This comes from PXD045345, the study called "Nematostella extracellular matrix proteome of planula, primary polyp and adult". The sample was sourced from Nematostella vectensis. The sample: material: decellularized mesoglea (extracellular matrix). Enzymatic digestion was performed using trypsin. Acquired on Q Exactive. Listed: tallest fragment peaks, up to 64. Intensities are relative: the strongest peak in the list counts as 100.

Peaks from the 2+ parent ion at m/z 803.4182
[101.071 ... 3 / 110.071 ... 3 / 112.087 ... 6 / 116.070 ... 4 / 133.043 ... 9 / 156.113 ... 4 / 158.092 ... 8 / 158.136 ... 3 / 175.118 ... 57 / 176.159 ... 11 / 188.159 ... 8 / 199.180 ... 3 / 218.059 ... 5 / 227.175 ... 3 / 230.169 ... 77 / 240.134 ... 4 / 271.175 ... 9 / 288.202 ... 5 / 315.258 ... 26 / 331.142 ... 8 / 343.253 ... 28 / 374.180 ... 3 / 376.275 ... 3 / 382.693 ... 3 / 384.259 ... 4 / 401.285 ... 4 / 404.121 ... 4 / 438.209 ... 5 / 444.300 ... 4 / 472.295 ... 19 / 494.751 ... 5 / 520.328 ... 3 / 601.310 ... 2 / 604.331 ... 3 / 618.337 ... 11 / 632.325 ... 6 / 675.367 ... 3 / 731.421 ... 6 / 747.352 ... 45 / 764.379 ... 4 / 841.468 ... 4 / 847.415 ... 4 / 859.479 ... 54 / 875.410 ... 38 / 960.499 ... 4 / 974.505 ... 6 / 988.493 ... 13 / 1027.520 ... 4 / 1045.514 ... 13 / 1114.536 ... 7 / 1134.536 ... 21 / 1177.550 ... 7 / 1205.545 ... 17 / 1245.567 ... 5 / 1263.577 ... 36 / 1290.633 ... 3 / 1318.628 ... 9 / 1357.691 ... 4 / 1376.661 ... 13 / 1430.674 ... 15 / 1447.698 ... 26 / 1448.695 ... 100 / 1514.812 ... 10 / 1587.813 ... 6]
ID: (tmt)-IEC(cam)DQIGC(cam)LLR
Match confidence: 0.99
Modifications: a TMT 6/10/11-plex tag on the N-terminus, carbamidomethylation on C3 and carbamidomethylation on C8
Theoretical neutral mass: 1604.8217 Da
Precursor error: +0.1 ppm
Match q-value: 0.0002
Protein match: EF-hand domain-containing protein (NEMVEDRAFT_v1g177611, A7RGK2)
Protein's organism: Nematostella vectensis
Measured neutral mass: 1604.822 Da
Residues whose order the peaks leave open: none
Fragment annotation: 101.071 = Q immonium; 112.087 = R-NH3 immonium; 133.043 = C(cam) immonium; 158.092 = y_1-NH3; 175.118 = y_1; 199.180 = LL-CO internal; 218.059 = GC(cam) internal; 227.175 = LL internal; 230.169 = tag ion; 271.175 = y_2-NH3; 288.202 = y_2; 315.258 = a_1; 331.142 = IGC(cam) internal; 343.253 = b_1; 384.259 = y_3-NH3; 401.285 = y_3; 404.121 = C(cam)DQ internal; 444.300 = a_2; 472.295 = b_2; 601.310 = y_5-NH3; 604.331 = a_3; 618.337 = y_5; 632.325 = b_3; 731.421 = y_6; 747.352 = b_4; 847.415 = a_5; 859.479 = y_7; 875.410 = b_5; 960.499 = a_6; 974.505 = y_8; 988.493 = b_6; 1045.514 = b_7; 1134.536 = y_9; 1177.550 = a_8; 1205.545 = b_8; 1245.567 = y_10-H2O; 1263.577 = y_10; 1290.633 = a_9; 1318.628 = b_9